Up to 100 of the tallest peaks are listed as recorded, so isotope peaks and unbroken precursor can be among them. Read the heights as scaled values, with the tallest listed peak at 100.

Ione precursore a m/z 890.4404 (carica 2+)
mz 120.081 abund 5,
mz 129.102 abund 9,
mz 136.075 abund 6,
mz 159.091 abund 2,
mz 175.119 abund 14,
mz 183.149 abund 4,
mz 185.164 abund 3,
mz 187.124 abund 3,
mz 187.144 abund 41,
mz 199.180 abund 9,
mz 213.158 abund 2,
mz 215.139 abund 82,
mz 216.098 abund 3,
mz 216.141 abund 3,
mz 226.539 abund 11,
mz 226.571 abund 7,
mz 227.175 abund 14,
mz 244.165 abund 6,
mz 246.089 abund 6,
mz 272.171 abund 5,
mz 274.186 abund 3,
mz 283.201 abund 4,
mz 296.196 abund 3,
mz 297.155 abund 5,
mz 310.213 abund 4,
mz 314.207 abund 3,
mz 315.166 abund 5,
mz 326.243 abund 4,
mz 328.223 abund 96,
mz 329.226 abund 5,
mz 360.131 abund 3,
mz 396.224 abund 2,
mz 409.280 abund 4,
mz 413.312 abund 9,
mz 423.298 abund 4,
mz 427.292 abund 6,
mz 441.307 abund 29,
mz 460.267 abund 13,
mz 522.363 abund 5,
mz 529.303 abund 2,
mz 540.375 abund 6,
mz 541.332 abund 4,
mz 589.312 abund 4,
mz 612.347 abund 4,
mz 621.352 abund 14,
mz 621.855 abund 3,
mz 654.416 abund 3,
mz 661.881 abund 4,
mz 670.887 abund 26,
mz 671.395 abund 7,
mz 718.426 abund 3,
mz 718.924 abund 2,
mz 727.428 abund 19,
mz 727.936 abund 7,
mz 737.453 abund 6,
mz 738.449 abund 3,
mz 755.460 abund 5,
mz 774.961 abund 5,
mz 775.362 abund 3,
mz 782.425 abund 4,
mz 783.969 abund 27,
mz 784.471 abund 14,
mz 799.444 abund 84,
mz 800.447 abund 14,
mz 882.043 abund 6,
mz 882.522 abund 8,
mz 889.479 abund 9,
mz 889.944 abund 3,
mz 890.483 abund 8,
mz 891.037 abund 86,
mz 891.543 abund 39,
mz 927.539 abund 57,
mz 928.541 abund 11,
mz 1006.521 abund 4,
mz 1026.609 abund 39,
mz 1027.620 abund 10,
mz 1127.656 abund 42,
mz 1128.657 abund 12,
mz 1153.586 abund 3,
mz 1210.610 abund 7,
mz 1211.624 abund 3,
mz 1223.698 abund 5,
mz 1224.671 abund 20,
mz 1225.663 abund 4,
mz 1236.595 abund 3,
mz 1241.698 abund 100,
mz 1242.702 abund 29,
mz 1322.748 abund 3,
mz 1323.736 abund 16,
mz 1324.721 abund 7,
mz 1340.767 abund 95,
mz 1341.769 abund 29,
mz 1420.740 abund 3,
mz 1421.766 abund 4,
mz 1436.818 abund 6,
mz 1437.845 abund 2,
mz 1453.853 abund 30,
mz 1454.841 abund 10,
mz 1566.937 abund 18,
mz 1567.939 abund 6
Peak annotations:
244.17: y2 +PK
529.30: y5 +GDL
1006.52: y9
1153.59: y10 +F
1210.61: y11 +G
1420.74: y13 +PL
246.09: b2 +MN
360.13: b3 +N
129.10: y1-H2O
120.08: immonium F
136.08: immonium Y
Interpretation: MNNPLGFSYVQGDLPK, 55%; alternatively none of these, 45%

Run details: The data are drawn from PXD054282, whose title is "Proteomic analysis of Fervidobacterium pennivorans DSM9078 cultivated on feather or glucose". Material from Fervidobacterium pennivorans DSM 9078 was analysed. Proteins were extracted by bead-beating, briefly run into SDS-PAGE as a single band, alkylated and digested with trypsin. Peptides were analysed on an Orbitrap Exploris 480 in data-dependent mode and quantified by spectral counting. Proteolysis was carried out with trypsin. Note that the instrument was Orbitrap Exploris 480.